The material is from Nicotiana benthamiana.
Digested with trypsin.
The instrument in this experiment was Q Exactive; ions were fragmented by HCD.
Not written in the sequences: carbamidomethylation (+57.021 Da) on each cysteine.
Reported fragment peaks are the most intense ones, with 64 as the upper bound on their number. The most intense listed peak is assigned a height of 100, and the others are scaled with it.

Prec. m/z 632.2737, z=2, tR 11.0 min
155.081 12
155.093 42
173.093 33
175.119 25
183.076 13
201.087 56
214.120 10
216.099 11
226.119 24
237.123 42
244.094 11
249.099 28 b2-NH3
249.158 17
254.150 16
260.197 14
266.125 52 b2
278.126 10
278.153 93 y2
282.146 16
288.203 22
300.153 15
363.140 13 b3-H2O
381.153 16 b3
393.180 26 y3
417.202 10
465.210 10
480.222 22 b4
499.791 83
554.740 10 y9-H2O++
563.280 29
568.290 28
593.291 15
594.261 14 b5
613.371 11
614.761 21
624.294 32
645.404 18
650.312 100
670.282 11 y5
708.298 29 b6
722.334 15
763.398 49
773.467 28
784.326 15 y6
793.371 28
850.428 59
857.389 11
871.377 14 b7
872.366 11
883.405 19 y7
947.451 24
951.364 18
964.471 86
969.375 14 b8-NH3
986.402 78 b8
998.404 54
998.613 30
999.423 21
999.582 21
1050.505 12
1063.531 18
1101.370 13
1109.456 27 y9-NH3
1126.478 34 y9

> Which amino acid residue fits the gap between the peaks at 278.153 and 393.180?
The residue matching the gap of 115.027 is aspartate (D), residue mass 115.027.

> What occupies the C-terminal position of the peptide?
Lysine, K.

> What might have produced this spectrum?
HQDVNNYDMK
Confidence: 99%
Other possibilities: none
Probable second peptide in the scan: EAVNSLSGNGSTK, charge 2, m/z 632.31; its peaks: b2 at 201.087 | b3 at 300.153 | y6 at 563.280 | y7 at 650.312 | y8 at 763.398 | y9 at 850.428 | y10 at 964.471 | y11 at 1063.531